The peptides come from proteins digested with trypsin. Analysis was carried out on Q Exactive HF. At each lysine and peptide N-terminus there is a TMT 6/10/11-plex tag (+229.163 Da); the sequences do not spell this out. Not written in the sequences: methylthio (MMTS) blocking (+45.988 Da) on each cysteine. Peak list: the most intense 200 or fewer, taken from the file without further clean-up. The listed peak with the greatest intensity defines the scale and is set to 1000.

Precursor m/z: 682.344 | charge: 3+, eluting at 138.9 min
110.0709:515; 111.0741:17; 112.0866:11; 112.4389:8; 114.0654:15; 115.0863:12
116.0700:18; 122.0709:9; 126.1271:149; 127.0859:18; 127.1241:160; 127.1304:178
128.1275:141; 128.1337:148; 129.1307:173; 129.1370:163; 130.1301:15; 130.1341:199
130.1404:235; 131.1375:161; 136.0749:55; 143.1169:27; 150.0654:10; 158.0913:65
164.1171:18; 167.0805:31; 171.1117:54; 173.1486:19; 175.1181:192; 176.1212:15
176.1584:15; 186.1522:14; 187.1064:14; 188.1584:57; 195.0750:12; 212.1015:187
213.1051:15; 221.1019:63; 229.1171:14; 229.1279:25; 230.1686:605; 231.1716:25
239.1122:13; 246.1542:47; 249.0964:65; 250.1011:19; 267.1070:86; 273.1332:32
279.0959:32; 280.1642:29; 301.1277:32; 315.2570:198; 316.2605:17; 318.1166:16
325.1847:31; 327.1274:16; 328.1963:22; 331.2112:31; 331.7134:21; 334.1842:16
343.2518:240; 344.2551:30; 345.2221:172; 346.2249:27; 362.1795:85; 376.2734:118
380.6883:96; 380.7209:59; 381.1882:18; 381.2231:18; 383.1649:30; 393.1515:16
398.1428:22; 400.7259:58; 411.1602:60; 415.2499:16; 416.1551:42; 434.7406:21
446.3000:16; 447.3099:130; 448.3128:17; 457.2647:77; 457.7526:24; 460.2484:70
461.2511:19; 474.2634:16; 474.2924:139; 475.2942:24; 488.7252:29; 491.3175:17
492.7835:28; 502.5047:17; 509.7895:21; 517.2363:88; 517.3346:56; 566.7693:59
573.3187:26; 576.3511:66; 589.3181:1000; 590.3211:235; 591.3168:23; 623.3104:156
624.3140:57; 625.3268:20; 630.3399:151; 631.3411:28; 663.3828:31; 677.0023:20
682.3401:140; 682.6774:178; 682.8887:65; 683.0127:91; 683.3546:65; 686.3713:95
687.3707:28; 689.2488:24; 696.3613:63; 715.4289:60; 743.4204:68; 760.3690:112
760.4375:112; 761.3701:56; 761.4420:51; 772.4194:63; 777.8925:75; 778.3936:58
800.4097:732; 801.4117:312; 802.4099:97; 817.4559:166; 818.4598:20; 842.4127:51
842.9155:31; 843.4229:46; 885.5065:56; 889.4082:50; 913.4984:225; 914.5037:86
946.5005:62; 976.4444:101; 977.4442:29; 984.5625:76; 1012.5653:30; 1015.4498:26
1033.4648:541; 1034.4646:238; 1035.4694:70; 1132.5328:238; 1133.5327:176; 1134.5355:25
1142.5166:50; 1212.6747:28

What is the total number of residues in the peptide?
It contains 16 residues.

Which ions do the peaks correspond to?
175.1181	y1
246.1542	y2
345.2221	y3
460.2484	y4
623.3104	y5
760.3690	y6
380.6883	y6++
889.4082	y7
976.4444	y8
488.7252	y8++
1033.4648	y9
517.2363	y9++
1132.5328	y10
566.7693	y10++
343.2518	b1
474.2924	b2
589.3181	b3
686.3713	b4
800.4097	b5
913.4984	b6
1012.5653	b7
158.0913	y1-NH3
229.1279	y2-NH3
328.1963	y3-NH3
1015.4498	y9-H2O
315.2570	a1
446.3000	a2
772.4194	a5
885.5065	a6
984.5625	a7
682.3401	precursor+++
143.1169	int(VA-CO)
171.1117	int(VA)
212.1015	int(PN)
239.1122	int(EH-CO)
249.0964	int(EH-H2O)
267.1070	int(EH)
273.1332	int(HY-CO)
279.0959	int(YD)
301.1277	int(HY)
325.1847	int(PNI)
327.1274	int(DPN)
411.1602	int(GSEH)
416.1551	int(HYD)
110.0709	imm. H
112.0866	imm. R-NH3
136.0749	imm. Y
230.1686	cleaved tag
126.1271	reporter ion
127.1241	reporter ion
127.1304	reporter ion
128.1275	reporter ion
128.1337	reporter ion
129.1307	reporter ion
129.1370	reporter ion
130.1301	reporter ion
130.1341	reporter ion
130.1404	reporter ion
131.1375	reporter ion
111.0741	imm. H M+1
176.1212	y1 M+1
213.1051	int(PN) M+1
231.1716	cleaved tag M+1
250.1011	int(EH-H2O) M+1
316.2605	a1 M+1
344.2551	b1 M+1
346.2249	y3 M+1
381.1882	y6++ M+1
461.2511	y4 M+1
475.2942	b2 M+1
590.3211	b3 M+1
624.3140	y5 M+1
682.6774	precursor+++ M+1
683.0127	precursor+++ M+2
687.3707	b4 M+1
761.3701	y6 M+1
801.4117	b5 M+1
802.4099	b5 M+2
914.5037	b6 M+1
977.4442	y8 M+1
1034.4646	y9 M+1
1035.4694	y9 M+2
1133.5327	y10 M+1
1134.5355	y10 M+2

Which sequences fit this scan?
IMDPNIVGSEHYDVAR
ID confidence: 99%